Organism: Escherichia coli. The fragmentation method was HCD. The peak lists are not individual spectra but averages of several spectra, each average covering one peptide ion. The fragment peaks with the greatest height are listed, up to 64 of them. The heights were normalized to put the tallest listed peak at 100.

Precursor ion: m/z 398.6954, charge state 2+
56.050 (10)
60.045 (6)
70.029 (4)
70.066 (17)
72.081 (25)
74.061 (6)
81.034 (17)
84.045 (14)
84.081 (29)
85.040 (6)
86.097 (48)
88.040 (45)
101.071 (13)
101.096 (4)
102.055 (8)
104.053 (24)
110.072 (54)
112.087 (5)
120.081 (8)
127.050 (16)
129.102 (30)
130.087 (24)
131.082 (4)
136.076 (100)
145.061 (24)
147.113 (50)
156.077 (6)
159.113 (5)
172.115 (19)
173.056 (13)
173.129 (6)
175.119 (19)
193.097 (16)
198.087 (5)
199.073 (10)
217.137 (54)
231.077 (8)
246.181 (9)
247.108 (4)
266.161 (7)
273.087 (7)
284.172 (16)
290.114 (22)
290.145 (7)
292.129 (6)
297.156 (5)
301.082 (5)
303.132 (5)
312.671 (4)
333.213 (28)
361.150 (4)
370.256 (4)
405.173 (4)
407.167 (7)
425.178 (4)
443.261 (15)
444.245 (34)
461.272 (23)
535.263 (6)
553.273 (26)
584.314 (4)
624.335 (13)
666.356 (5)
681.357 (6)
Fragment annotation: 147.113 y1 +K | 246.181 y2 +V | 333.213 y3 +S | 461.272 y4 +Q | 624.335 y5 +Y | 312.671 y5^2 | 681.357 y6 +G | 173.056 b2 +DG | 129.102 y1-18 | 130.087 y1-17 | 443.261 y4-18 | 444.245 y4-17 | 88.040 a1 | 145.061 a2 | 60.045 imm. S | 72.081 imm. V | 84.045 imm. Q-17 | 84.081 imm. K-17 | 101.071 imm. Q | 136.076 imm. Y
Candidates, best first:
* DGYQSVK | 0.99
Formula: C34H53N9O13; Theoretical neutral mass: 795.3763 Da; Order not shown by the fragments: none